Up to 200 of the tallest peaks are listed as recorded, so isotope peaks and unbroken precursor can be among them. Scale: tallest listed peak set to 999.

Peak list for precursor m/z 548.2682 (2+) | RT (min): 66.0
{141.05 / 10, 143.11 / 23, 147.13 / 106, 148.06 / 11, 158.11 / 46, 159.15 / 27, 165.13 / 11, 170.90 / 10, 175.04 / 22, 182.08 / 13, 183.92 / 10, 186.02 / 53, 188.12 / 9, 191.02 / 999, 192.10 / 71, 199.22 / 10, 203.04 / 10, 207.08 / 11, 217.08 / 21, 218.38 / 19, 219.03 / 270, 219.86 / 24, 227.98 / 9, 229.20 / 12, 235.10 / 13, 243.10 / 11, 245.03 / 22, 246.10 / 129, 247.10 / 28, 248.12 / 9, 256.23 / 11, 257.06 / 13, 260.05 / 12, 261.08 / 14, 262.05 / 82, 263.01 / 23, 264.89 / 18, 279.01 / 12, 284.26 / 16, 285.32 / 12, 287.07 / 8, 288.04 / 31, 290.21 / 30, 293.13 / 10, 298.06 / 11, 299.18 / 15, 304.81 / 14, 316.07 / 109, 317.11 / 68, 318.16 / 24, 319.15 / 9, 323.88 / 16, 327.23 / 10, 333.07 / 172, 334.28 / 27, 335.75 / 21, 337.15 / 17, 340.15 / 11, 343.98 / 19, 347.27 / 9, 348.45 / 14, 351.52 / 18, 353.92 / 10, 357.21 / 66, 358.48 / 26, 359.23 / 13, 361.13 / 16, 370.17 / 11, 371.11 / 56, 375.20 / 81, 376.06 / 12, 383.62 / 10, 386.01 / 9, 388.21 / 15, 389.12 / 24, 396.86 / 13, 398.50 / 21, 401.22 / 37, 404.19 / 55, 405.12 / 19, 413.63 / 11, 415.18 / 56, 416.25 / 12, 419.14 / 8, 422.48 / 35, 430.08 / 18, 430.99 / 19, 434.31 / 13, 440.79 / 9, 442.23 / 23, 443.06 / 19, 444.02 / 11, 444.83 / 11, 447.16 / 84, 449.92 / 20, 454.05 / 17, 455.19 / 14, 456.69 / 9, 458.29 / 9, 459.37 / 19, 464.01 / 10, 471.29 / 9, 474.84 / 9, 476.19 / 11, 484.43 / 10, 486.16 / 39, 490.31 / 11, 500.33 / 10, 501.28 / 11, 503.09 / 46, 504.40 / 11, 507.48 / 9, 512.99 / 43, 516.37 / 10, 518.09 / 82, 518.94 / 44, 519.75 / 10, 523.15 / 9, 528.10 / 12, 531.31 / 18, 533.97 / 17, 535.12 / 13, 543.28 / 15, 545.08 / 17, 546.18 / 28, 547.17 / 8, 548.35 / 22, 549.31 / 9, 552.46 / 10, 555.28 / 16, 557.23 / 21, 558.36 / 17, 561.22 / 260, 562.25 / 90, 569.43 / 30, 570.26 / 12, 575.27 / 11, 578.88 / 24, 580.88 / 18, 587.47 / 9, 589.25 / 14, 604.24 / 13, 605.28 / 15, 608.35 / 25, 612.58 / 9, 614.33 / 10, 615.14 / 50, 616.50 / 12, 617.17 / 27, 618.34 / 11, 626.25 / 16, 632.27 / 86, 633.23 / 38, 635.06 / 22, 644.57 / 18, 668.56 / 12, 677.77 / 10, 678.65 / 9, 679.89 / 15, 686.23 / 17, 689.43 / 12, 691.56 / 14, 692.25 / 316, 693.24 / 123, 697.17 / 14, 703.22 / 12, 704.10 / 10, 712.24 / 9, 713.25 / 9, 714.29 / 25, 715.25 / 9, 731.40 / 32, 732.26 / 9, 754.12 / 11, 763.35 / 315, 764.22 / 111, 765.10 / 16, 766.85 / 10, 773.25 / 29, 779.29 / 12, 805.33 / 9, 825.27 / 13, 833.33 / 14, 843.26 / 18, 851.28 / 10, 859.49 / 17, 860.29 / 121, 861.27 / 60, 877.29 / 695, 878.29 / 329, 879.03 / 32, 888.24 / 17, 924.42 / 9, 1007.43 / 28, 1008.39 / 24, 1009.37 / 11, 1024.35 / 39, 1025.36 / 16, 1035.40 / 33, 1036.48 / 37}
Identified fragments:
ion	m/z
y1 +K	147.13
y2 +V	246.10
y3 +E	375.20
y4 +W	561.22
y5 +M	692.25
y6 +A	763.35
y7 +N	877.29
y8 +F	1024.35
b2 +AF	219.03
b3 +N	333.07
b4 +A	404.19
y3-H2O	357.21
y7-NH3	860.29
y8-NH3	1007.43
b3-NH3	316.07
b5-NH3	518.09
a2	191.02
y3 M+1	376.06
b4 M+1	405.12
y4 M+1	562.25
y5 M+1	693.24
y6 M+1	764.22
y7-NH3 M+1	861.27
y7 M+1	878.29
y8 M+1	1025.36
Ranked matches:
* AFNAMWEVK | very strong, 99%
PTMs: none | Elemental formula: C51H74N12O13S | Monoisotopic mass: 1094.5219 Da | Error: -0.0 ppm | Backbone bonds with an ion: 8 of 8 | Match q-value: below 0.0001 | From protein: Glutamate dehydrogenase (gluD, D6GU59) | Position in protein: 386-394 | Precursor neutral mass: 1094.522 Da | Residues the ladder does not order: none

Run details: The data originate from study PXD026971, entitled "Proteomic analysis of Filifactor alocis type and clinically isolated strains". Species: Filifactor alocis. Proteins were cut into peptides with trypsin. The peptide ions were fragmented by HCD; the mass spectrometer was Orbitrap Fusion. The fragment scans are low resolution (about ±0.5 m/z).